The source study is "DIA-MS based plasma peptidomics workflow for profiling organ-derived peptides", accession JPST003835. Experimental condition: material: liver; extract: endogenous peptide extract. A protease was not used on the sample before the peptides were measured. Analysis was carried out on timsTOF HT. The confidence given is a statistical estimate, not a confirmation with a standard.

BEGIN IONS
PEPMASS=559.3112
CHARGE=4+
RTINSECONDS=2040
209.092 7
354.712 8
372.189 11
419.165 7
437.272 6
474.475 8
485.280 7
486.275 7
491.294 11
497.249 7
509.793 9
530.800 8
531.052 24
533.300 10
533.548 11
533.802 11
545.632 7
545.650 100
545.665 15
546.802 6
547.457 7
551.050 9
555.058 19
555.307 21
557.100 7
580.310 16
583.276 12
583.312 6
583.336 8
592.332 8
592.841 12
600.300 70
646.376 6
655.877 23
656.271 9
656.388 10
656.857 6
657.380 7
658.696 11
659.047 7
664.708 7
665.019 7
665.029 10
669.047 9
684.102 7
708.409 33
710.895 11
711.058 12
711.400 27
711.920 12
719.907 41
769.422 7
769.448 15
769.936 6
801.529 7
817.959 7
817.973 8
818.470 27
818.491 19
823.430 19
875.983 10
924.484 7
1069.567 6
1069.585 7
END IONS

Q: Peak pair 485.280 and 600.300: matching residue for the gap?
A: Peak-to-peak difference 115.020; matches aspartate (D), residue mass 115.027.

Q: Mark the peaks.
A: 354.712 is y5^2; 372.189 is b3; 485.280 is b4; 530.800 is y17^4; 545.650 is y13^3; 555.058 is prec-NH3^4; 555.307 is prec-NH3^4 13C; 580.310 is y4; 583.276 is b5-NH3; 583.312 is y9-NH3^2; 583.336 is b10^2; 600.300 is b5; 655.877 is y10^2; 656.857 is b11^2; 664.708 is y16^3; 708.409 is y5; 710.895 is y11-H2O^2; 711.400 is y11-NH3^2; 719.907 is y11^2; 769.448 is y12^2; 817.973 is y13^2; 823.430 is y6; 875.983 is b15-NH3^2; 924.484 is b8; 1069.567 is y8

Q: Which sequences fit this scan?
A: NKELDPVQKLFVDKIREY, probability 99%